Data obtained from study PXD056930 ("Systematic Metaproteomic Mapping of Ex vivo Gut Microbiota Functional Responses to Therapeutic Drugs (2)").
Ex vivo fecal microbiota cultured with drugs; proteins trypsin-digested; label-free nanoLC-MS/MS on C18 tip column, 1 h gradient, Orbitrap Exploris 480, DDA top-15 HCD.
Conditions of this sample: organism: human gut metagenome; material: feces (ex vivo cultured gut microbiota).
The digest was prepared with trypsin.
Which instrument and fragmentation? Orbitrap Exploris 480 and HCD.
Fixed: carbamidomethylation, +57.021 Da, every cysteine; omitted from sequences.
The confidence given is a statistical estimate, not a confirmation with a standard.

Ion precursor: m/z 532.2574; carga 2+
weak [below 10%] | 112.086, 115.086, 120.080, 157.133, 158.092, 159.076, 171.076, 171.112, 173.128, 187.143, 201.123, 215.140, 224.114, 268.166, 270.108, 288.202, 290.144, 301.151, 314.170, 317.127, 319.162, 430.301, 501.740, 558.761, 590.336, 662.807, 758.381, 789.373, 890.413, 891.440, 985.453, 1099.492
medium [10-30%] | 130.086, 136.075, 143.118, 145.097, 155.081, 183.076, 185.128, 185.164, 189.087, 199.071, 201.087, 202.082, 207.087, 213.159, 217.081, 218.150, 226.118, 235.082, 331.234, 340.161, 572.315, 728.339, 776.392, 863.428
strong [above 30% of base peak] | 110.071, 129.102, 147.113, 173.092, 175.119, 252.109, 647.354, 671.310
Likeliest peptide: EASEGCVLAK
Confidence: secure, 99%
Modifications: only the fixed ones
Theoretical neutral mass: 1062.5016 Da
Precursor mass error: -1.2 ppm
Backbone bonds with an ion: 8 of 9
Measured neutral mass: 1062.500 Da
Fragment matches:
- 129.102: y1-H2O
- 173.092: a2
- 647.354: y6
- 147.113: y1
- 218.150: y2
- 863.428: y8
- 183.076: b2-H2O
- 331.234: y3
- 130.086: y1-NH3
- 201.087: b2
- 776.392: y7
- 317.127: internal GCV
- 270.108: b3-H2O
- 201.123: y2-NH3
- 758.381: y7-H2O
- 430.301: y4
- 590.336: y5